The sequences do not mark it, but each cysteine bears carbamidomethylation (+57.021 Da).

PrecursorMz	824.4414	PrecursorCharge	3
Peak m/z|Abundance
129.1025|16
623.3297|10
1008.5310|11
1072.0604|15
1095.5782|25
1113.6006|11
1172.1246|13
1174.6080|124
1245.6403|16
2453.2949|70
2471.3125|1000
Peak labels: {"y11": 1174.6080, "y12 +A": 1245.6403, "y12^2": 623.3297, "y21^2": 1072.0604, "y23^2 +TV": 1172.1246, "b11": 1113.6006, "b11-18": 1095.5782, "p": 2471.3125}
Possible identities:
* KTVQSNSPISALAPTGKEEGLSTR (60%)

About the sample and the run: Sample source (organism): Homo sapiens. The sample: strain: HCT116; material: cells; treatment: DSP crosslinking; extract: immunoprecipitation, on-bead tryptic digest. Enzyme: trypsin. Measurements were performed with Q Exactive Plus as the instrument. Peaks come from MaxQuant's processed lists, in which most multiply charged fragments are given as 1+.